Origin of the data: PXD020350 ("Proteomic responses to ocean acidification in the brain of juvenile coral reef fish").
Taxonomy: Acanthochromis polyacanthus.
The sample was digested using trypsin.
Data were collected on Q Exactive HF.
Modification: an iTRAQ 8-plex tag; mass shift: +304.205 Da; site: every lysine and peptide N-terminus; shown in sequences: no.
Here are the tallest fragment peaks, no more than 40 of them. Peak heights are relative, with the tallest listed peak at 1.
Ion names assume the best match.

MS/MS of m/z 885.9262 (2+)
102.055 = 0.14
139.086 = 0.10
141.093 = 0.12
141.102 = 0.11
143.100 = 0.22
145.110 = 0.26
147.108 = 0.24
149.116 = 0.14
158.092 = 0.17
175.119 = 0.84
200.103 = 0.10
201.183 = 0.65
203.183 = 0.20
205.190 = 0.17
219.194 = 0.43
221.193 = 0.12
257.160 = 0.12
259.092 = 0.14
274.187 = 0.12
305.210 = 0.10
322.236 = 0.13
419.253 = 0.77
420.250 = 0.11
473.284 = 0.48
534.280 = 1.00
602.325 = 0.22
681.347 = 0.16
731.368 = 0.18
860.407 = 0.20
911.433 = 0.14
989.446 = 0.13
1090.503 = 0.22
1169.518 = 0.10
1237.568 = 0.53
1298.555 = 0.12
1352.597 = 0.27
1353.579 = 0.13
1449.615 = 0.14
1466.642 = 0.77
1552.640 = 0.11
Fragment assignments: 175.119 (y(1) +R); 274.187 (y(2) +V); 473.284 (y(4) +AQ); 602.325 (y(5) +E); 731.368 (y(6) +E); 860.407 (y(7) +E); 989.446 (y(8) +E); 1090.503 (y(9) +T); 1237.568 (y(10) +F); 1352.597 (y(11) +D); 419.253 (b(1) +N); 534.280 (b(2) +D); 681.347 (b(3) +F); 911.433 (b(5) +TE); 1169.518 (b(7) +EE); 1298.555 (b(8) +E); 158.092 (y(1)-NH3); 257.160 (y(2)-NH3); 200.103 (internal-AQ); 259.092 (internal-EE); 102.055 (immonium E); 305.210 (cleaved tag)
Best match: NDFTEEEEAQVR - 0.99
Elemental formula: C67[13C]7H115N20[15N]O29; Mass error: +0.2 ppm; Share of listed intensity explained: 60%; Bond coverage: 10 of 11; Protein: S-phase kinase-associated protein 1 (A0A3Q1FKM7); Protein positions: 143-154; Residues whose order the peaks leave open: A9-Q10